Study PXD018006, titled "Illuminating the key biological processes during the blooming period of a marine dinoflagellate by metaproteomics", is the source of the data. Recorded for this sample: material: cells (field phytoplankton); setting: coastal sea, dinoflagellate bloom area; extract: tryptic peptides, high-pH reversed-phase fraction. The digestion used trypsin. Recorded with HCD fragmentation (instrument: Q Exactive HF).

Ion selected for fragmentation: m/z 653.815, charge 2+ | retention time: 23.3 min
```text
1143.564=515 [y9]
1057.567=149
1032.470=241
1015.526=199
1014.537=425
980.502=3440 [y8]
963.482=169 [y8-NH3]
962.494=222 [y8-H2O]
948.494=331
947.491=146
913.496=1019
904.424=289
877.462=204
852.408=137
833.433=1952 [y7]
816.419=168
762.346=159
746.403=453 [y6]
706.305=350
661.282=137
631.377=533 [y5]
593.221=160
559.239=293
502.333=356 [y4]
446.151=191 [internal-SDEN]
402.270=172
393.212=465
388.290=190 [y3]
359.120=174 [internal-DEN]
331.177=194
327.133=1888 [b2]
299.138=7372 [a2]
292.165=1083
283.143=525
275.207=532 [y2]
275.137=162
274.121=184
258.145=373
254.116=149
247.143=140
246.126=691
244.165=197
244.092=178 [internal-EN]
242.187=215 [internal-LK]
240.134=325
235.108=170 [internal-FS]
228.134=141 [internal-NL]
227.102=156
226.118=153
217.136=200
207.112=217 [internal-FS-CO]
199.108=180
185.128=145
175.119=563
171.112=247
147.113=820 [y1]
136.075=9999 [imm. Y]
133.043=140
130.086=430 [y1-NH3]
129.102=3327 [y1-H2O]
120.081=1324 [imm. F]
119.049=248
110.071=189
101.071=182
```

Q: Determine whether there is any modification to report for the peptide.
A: None.

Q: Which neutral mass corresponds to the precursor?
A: Applying (m/z − 1.00728) × 2 yields 1305.615 Da.

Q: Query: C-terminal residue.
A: Residue: lysine (K).

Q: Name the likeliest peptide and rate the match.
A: YYFSDENLKK (0.90)

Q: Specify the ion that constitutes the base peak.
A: m/z 136.075 is due to imm. Y, that is, the immonium ion of tyrosine.

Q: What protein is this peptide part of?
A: HTH La-type RNA-binding domain-containing protein (PCOR1329_LOCUS20332, A0ABN9RFS3, Prorocentrum cordatum), residues 272 to 281.